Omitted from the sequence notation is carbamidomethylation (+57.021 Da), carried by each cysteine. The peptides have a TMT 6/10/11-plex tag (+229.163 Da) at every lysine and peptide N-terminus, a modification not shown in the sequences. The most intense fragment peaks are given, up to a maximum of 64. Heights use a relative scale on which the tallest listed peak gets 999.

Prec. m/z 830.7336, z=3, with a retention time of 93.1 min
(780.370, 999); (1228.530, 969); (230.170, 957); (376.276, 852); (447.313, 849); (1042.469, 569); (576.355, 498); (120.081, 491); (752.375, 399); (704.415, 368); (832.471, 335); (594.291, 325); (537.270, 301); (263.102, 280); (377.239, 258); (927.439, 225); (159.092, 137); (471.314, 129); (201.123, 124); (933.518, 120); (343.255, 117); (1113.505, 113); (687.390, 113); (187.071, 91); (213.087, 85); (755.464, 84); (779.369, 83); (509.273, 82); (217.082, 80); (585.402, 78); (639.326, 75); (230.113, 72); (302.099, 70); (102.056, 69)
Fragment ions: imm(E) 102.056 | imm(F) 120.081 | imm(W) 159.092 | int DA 187.071 | int LS 201.123 | int SE 217.082 | int TGA 230.113 | whole tag 230.170 | int FD 263.102 | int DAD 302.099 | y1 376.276 | b1 377.239 | y2 447.313 | a2 509.273 | b2 537.270 | y3 576.355 | b3 594.291 | y4-NH3 687.390 | y4 704.415 | a4 752.375 | b4 780.370 | y6 832.471 | b5 927.439 | y7 933.518 | b6 1042.469 | b7 1113.505 | b8 1228.530
Match: FCGWFDADLSETGAQEAK [0.99]
Molecular formula: C105[13C]8H166N24[15N]2O35S; Mass error: -6.0 ppm; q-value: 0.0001; Species: Danio rerio

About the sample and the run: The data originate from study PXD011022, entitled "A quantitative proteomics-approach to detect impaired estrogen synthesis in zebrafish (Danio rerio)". The specimen is from Danio rerio. Conditions of this sample: material: liver; time: 21 days exposure. Digestion enzyme: trypsin. MS/MS acquired on Q Exactive.